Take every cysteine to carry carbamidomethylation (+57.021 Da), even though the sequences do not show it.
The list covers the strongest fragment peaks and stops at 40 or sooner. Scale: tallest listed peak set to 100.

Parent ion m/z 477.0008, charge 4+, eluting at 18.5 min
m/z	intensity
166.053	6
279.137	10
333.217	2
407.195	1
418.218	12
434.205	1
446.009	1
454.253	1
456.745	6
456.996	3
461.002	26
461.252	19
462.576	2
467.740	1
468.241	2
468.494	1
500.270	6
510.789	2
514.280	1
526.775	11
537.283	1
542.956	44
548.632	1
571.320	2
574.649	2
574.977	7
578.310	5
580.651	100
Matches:
  KPKDRSVTDSDRIQLM[+15.9949] 0.90
Modified residues: oxidation on M16
Monoisotopic mass: 1903.9786 Da
Matched intensity: 78%
Bond coverage: 5 of 15
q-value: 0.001
From protein: Uncharacterized protein (CHLRE_10g450450v5, A0A2K3DB52)
Position in protein: 450-465
Species: Chlamydomonas reinhardtii
Neutral mass: 1903.974 Da
Identified fragments: y_1 166.05, y_2 279.14, y_3 407.20, b_9(2+) 514.28, b_12(3+) 462.58, b_13(3+) 500.27, b_14(3+) 542.96, b_15(3+) 580.65, prec-64(4+) 461.00, prec-64(4+) 13C 461.25

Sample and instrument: The origin of the sample is Chlamydomonas reinhardtii. Digestion enzyme: chymotrypsin. Spectra were acquired by CID fragmentation; the instrument was Orbitrap Fusion Lumos.